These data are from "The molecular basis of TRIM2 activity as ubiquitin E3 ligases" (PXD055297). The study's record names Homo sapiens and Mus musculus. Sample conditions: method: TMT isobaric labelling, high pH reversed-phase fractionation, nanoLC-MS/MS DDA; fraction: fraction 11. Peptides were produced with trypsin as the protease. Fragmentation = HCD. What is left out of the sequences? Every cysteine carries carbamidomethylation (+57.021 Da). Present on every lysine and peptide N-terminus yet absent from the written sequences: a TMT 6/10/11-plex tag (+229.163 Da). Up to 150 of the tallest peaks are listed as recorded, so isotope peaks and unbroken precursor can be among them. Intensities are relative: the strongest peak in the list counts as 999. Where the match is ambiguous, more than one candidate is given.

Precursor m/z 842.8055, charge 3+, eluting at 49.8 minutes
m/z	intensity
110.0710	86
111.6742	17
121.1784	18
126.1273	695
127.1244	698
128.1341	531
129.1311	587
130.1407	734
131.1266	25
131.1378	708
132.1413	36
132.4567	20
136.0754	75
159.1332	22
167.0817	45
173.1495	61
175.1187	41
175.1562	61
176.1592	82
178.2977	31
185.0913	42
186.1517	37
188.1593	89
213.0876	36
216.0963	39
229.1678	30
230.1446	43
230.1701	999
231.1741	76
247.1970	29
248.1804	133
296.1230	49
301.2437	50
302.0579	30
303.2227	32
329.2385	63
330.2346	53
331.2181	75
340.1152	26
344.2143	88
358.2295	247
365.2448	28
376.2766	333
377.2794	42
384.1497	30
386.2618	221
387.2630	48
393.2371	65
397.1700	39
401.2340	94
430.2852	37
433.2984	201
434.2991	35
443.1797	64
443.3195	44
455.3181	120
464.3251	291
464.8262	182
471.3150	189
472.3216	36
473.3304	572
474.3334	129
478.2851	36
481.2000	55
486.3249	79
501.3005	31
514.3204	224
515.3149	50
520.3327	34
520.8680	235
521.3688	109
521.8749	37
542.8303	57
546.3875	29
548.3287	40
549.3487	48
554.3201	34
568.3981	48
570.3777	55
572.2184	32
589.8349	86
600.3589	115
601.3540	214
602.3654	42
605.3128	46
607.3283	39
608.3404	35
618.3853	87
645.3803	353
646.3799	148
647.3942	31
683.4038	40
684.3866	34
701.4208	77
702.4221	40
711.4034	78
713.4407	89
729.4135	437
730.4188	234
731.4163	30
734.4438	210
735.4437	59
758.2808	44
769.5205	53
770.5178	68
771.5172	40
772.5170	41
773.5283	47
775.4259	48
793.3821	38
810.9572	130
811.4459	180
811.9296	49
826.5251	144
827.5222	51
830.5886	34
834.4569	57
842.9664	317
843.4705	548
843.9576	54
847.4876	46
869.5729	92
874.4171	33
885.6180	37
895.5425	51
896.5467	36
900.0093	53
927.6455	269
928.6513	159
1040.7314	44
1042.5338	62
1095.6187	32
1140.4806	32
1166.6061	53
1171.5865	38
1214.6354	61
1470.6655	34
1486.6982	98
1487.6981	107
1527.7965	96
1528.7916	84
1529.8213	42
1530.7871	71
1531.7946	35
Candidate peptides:
1) NGLSQPSEEEADIPKPK 99%
Calculated monoisotopic mass: 2525.3946 Da
Precursor mass error: +0.0 ppm
Backbone bonds with an ion: 12 of 16
Observed mass: 2525.395 Da
Peak annotations: 126.13 reporter; 127.12 reporter; 128.13 reporter; 129.13 reporter; 130.14 reporter; 131.14 reporter; 132.14 reporter M+1; 230.17 whole tag; 231.17 whole tag M+1; 344.21 b1; 376.28 y1; 377.28 y1 M+1; 401.23 b2; 443.18 internal PSEE; 455.32 y2-H2O; 464.33 y4++; 464.83 y4++ M+1; 473.33 y2; 474.33 y2 M+1; 486.32 a3; 514.32 b3; 520.87 y5++; 521.37 y5++ M+1; 521.87 y5++ M+2; 572.22 internal PSEEE; 601.35 b4; 701.42 a5; 702.42 a5 M+1; 711.40 b5-H2O; 729.41 b5; 730.42 b5 M+1; 731.42 b5 M+2; 830.59 y3; 927.65 y4; 928.65 y4 M+1; 1040.73 y5; 1042.53 b8; 1171.59 b9; 1486.70 b12; 1487.70 b12 M+1